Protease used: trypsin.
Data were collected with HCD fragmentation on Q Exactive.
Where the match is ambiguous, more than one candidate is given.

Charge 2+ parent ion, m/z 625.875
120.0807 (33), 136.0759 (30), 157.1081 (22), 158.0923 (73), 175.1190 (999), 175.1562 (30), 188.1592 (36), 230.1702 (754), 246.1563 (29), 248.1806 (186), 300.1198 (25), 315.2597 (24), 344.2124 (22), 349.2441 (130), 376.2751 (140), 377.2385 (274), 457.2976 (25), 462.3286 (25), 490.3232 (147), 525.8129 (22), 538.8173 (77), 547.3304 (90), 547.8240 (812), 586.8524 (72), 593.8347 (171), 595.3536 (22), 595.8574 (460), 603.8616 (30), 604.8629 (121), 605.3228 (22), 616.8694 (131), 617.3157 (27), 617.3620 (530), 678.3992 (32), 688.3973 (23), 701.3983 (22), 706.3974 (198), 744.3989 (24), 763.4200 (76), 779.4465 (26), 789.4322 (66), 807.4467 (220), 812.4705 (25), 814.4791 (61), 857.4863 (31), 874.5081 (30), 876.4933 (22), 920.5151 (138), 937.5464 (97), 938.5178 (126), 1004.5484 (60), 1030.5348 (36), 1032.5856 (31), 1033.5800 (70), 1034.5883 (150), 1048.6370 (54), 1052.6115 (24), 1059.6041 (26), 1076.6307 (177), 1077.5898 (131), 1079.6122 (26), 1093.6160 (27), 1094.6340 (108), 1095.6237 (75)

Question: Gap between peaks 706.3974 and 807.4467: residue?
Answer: Between the peaks lies a gap of 101.0493, matching threonine (T), for which the residue mass is 101.0477.

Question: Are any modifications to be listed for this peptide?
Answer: Affirmative: a TMT 6/10/11-plex tag on the N-terminus.

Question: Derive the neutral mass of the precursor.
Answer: 1249.735 Da, the result of (m/z minus 1.00728) times 2.

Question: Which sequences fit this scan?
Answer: (+229.16)-FISETLRR, almost certain, 98%

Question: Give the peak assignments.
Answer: 120.0807 = imm. F | 157.1081 = y1-H2O | 158.0923 = y1-NH3 | 175.1190 = y1 | 230.1702 = intact tag | 349.2441 = a1 | 377.2385 = b1 | 462.3286 = a2 | 490.3232 = b2 | 538.8173 = b7²⁺ | 616.8694 = prec-H2O²⁺ | 617.3620 = prec-NH3²⁺ | 678.3992 = a4 | 706.3974 = b4 | 744.3989 = y6-NH3 | 779.4465 = a5 | 789.4322 = b5-H2O | 807.4467 = b5 | 857.4863 = y7-NH3 | 874.5081 = y7 | 1048.6370 = a7 | 1059.6041 = b7-NH3 | 1076.6307 = b7

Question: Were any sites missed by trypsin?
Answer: Cleavage was missed after R7, for a total of 1.

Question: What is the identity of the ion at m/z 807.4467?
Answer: m/z 807.4467 is b5: the first 5 residues (FISET), charge 1+.

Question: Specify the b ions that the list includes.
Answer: b1, b2, b4, b5 and b7.

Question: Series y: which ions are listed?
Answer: y1 and y7.